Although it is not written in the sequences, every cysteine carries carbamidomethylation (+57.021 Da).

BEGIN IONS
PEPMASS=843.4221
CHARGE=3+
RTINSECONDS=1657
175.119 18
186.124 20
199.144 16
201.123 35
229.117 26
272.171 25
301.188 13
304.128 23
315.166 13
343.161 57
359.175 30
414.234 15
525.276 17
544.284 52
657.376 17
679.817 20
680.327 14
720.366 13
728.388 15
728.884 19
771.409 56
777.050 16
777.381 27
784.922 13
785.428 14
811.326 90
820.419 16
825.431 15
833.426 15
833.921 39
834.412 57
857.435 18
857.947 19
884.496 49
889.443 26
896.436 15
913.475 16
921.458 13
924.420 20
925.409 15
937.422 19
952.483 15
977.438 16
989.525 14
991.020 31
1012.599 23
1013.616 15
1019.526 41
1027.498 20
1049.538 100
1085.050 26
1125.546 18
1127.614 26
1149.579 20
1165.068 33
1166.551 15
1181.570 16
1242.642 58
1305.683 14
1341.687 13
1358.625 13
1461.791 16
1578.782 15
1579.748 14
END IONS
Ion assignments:
  175.119 y1
  952.483 y8
  1049.538 y9
  525.276 y9++
  1305.683 y12
  1461.791 y14
  857.435 y16++
  991.020 y19++
  1019.526 y20++
  1085.050 y21++
  1165.068 y22++
  777.050 y22+++
  199.144 b2
  359.175 b3
  343.161 internal-DGVA
  777.381 y22+++ iso1
Possible sequences:
#1 VVCMGPGLHDGVAGKPSNFTINTR via the M+1 peak, probability 90%
PTMs: only the fixed ones; Calculated mass: 2526.2471 Da; Bonds covered: 10 of 23; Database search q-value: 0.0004; Neutral mass: 2527.244 Da (M+1 peak)

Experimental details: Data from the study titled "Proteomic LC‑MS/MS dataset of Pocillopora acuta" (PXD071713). The sample is from Pocillopora acuta. Sample conditions: material: whole larvae (pool of 10); time: stage 4 settler. Digestion of the proteins employed trypsin. Fragment spectra were generated by HCD and measured on Q Exactive HF.